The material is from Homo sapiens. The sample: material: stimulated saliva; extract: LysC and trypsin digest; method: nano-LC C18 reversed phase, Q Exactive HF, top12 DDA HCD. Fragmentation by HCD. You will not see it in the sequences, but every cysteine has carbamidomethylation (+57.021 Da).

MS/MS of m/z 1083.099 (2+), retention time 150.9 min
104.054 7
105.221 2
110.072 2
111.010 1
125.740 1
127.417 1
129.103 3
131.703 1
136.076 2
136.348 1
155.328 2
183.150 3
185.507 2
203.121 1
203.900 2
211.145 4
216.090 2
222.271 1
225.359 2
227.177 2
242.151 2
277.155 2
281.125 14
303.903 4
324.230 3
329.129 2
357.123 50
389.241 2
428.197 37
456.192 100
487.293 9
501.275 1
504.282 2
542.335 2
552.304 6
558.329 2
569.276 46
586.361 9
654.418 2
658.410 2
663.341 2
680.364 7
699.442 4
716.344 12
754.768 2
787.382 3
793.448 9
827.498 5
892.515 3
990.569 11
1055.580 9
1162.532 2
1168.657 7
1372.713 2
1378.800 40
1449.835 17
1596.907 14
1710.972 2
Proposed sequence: [-17.0265]-QNMVLFAPIIYVLQYLEK
Est. probability: 90%
Lower-ranked matches: nothing close
Modifications: cyclisation to pyroglutamate on the N-terminus | Matched intensity: 85% | Source protein: Alpha-2-macroglobulin-like protein 1 (A2ML1, A8K2U0) | Position in protein: 973-990 | Species: Homo sapiens | Order taken from the database: Q1-M3, P8-I9, L16-K18
Ions assigned: b4 = 456.192, b3 = 357.123, b5 = 569.276, y11 = 1378.800, a4 = 428.197, y12 = 1449.835, y13 = 1596.907, b6 = 716.344, internal PIIYV = 586.361, y6 = 793.448, internal PIIY = 487.293, y8 = 1055.580, y5 = 680.364, y9 = 1168.657, immonium M = 104.054, y4 = 552.304, internal PIIYVL = 699.442, internal PI = 211.145, y7 = 892.515, internal PII = 324.230, y1-H2O = 129.103, b7 = 787.382, internal PI-CO = 183.150, immonium Y = 136.076, a3 = 329.129, y3 = 389.241, internal YVLQ = 504.282, y5-NH3 = 663.341, internal IY = 277.155, internal LQ = 242.151, internal II = 227.177